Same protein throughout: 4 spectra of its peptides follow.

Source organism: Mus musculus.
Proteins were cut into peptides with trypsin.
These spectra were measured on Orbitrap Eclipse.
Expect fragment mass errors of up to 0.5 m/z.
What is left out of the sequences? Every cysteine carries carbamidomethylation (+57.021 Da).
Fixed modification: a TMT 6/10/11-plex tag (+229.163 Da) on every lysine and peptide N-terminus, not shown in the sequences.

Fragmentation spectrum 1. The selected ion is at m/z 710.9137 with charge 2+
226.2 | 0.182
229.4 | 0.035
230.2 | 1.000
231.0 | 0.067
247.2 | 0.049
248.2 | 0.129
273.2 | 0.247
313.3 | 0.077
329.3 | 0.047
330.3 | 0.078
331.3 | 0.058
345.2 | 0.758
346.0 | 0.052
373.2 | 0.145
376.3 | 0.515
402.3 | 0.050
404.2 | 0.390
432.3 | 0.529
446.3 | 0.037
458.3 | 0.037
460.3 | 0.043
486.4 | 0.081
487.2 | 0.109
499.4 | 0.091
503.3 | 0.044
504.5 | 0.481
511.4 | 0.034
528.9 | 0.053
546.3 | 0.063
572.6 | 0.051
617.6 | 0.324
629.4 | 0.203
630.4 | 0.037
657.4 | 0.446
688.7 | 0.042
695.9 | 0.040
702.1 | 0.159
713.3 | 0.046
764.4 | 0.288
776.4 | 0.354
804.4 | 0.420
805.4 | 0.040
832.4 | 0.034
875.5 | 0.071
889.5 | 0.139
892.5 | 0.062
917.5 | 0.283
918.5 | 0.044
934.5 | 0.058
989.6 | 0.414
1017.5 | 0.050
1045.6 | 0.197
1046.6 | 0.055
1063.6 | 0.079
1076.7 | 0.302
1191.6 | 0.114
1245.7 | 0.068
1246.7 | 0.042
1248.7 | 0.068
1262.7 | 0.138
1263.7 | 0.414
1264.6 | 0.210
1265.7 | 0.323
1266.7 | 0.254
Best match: DSPQFLQK
Certainty: confident
Annotation: 376.3: y1+ | 504.5: y2+ | 617.6: y3+ | 764.4: y4+ | 892.5: y5+ | 989.6: y6+ | 1076.7: y7+ | 345.2: b1+ | 432.3: b2+ | 657.4: b4+ | 804.4: b5+ | 917.5: b6+ | 1045.6: b7+ | 486.4: y2-H2O+ | 875.5: y5-NH3+ | 511.4: b3-H2O+ | 404.2: a2+ | 629.4: a4+ | 889.5: a6+ | 1017.5: a7+ | 702.1: prec-H2O++ | 805.4: b5+ M+1 | 918.5: b6+ M+1 | 1046.6: b7+ M+1

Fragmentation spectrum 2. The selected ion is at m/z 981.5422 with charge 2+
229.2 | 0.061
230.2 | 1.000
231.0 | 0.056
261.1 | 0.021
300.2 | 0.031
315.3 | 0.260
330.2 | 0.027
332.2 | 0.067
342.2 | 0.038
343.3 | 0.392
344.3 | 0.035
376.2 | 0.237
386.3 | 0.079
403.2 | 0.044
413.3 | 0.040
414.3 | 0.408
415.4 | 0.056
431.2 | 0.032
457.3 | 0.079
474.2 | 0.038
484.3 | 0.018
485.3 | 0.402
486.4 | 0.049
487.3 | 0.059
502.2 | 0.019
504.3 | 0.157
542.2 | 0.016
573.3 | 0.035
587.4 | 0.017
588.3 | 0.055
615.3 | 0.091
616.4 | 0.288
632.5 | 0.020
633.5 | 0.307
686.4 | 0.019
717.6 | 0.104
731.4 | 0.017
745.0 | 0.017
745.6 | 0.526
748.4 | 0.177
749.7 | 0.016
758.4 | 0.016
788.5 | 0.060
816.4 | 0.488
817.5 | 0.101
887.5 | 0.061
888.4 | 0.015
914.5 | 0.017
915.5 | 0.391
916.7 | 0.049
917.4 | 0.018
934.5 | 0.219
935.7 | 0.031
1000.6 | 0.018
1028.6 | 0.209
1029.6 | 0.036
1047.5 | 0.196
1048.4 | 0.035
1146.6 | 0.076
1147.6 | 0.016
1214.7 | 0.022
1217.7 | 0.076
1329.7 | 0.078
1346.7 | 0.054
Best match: LAAMEAVLWDEQK
Certainty: confident
Annotation: 376.2: y1+ | 504.3: y2+ | 633.5: y3+ | 748.4: y4+ | 934.5: y5+ | 1047.5: y6+ | 1146.6: y7+ | 1217.7: y8+ | 1346.7: y9+ | 343.3: b1+ | 414.3: b2+ | 485.3: b3+ | 616.4: b4+ | 745.6: b5+ | 816.4: b6+ | 915.5: b7+ | 1028.6: b8+ | 1214.7: b9+ | 487.3: y2-NH3+ | 615.3: y3-H2O+ | 315.3: a1+ | 386.3: a2+ | 457.3: a3+ | 588.3: a4+ | 788.5: a6+ | 887.5: a7+ | 415.4: b2+ M+1 | 817.5: b6+ M+1 | 916.7: b7+ M+1 | 935.7: y5+ M+1 | 1048.4: y6+ M+1 | 1147.6: y7+ M+1

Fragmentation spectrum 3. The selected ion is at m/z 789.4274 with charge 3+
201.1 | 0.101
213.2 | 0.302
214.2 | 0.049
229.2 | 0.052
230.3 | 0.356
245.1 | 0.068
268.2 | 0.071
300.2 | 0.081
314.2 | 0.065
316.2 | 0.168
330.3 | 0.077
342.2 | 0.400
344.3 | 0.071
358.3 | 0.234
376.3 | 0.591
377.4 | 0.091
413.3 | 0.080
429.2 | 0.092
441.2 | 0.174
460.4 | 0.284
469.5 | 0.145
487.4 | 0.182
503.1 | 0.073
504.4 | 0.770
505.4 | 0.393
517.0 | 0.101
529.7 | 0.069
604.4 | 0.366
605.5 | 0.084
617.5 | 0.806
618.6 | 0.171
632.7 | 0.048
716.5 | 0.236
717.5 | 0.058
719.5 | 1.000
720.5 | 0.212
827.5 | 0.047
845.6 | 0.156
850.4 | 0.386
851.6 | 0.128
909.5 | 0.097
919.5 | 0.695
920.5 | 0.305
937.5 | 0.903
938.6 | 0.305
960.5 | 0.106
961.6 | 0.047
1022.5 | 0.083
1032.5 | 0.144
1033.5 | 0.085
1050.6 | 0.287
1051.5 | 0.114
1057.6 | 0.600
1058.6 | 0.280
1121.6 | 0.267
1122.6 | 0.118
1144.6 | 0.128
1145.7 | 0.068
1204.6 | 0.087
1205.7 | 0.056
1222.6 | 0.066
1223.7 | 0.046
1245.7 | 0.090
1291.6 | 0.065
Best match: QFVDMSLATSPDEVLQK
Certainty: confident
Annotation: 376.3: y1+ | 504.4: y2+ | 617.5: y3+ | 716.5: y4+ | 845.6: y5+ | 960.5: y6+ | 1057.6: y7+ | 1144.6: y8+ | 1245.7: y9+ | 358.3: b1+ | 604.4: b3+ | 719.5: b4+ | 850.4: b5+ | 937.5: b6+ | 469.5: b6++ | 1050.6: b7+ | 1121.6: b8+ | 1222.6: b9+ | 827.5: y5-H2O+ | 919.5: b6-H2O+ | 1032.5: b7-H2O+ | 1204.6: b9-H2O+ | 1291.6: b10-H2O+ | 330.3: a1+ | 909.5: a6+ | 487.4: y2-NH3+ or b2-H2O+ | 377.4: y1+ M+1 | 605.5: b3+ M+1 | 618.6: y3+ M+1 | 717.5: y4+ M+1 | 720.5: b4+ M+1 | 851.6: b5+ M+1 | 920.5: b6-H2O+ M+1 | 938.6: b6+ M+1 | 961.6: y6+ M+1 | 1051.5: b7+ M+1 | 1058.6: y7+ M+1 | 1122.6: b8+ M+1 | 1145.7: y8+ M+1 | 1205.7: b9-H2O+ M+1 | 1223.7: b9+ M+1

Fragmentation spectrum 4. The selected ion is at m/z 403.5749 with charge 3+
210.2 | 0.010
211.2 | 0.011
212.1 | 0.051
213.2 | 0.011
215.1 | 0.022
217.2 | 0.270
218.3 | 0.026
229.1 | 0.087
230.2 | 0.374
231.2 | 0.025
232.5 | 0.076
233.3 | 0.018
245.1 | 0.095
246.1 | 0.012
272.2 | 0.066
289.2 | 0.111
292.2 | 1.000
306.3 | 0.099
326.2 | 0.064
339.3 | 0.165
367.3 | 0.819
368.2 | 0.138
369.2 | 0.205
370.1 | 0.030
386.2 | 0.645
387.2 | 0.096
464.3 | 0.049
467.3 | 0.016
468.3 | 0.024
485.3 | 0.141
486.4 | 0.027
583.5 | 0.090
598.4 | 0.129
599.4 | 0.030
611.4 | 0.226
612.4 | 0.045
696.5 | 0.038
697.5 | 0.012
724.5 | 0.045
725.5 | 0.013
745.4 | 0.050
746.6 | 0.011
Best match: HPFIVPGGR
Certainty: confident
Annotation: 289.2: y3+ | 386.2: y4+ | 485.3: y5+ | 598.4: y6+ | 745.4: y7+ | 367.3: b1+ | 464.3: b2+ | 611.4: b3+ | 306.3: b3++ | 724.5: b4+ | 215.1: y2-NH3+ | 272.2: y3-NH3+ | 369.2: y4-NH3+ | 339.3: a1+ | 368.2: b1+ M+1 | 370.1: y4-NH3+ M+1 | 387.2: y4+ M+1 | 486.4: y5+ M+1 | 599.4: y6+ M+1 | 612.4: b3+ M+1 | 725.5: b4+ M+1

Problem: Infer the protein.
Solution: Trehalase (Treh, Q9JLT2).

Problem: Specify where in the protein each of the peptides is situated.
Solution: QFVDMSLATSPDEVLQK (50-66), DSPQFLQK (108-115), HPFIVPGGR (157-165), LAAMEAVLWDEQK (381-393).

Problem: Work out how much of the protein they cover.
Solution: 8% coverage, from 47 of 576 residues.